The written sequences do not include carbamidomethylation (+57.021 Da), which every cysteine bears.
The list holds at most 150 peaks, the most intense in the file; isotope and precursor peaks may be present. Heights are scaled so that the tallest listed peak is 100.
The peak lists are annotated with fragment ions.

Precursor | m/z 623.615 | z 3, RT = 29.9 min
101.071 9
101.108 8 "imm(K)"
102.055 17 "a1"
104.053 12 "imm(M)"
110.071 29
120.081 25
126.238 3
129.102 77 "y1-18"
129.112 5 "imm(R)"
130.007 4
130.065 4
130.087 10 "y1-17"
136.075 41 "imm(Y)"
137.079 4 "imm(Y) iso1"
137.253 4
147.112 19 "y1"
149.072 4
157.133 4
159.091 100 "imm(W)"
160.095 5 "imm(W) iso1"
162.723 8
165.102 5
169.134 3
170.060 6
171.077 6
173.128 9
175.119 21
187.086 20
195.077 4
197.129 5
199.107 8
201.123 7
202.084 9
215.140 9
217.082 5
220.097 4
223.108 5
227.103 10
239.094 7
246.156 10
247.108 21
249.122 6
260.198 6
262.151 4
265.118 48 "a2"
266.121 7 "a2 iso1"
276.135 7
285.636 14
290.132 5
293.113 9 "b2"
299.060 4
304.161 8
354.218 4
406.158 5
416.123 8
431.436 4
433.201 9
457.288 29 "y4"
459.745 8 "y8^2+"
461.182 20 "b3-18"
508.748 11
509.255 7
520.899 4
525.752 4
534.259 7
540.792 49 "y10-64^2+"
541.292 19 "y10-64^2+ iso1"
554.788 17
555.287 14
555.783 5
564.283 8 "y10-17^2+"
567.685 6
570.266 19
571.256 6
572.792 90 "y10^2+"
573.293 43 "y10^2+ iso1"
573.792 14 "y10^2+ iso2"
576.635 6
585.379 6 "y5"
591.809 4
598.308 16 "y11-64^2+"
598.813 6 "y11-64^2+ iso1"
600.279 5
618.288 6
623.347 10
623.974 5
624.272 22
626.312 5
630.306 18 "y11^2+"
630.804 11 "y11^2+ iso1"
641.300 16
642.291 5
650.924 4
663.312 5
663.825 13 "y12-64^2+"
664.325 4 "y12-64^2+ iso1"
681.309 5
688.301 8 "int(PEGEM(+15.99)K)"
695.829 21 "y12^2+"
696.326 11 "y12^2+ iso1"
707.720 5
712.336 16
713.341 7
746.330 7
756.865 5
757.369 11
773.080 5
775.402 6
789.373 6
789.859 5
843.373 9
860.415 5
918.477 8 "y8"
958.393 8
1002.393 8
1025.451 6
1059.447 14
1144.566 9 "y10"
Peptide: EYWMDPEGEM(+15.99)KPGRK - 0.99
Formula: C81H121N21O26S2; Calculated monoisotopic mass: 1867.8233 Da; Backbone bonds with an ion: 8 of 14; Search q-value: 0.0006; Protein match: Activated RNA polymerase II transcriptional coactivator p15 (SUB1, P53999); Location: 87-101; Species: Homo sapiens; Order not shown by the fragments: E1-Y2, P6-E7, G8-M10, P12-R14

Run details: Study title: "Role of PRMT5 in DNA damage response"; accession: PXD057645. organism=Homo sapiens. Sample details: treatment: untreated. Enzyme: trypsin. Instrument: Orbitrap Exploris 240, HCD.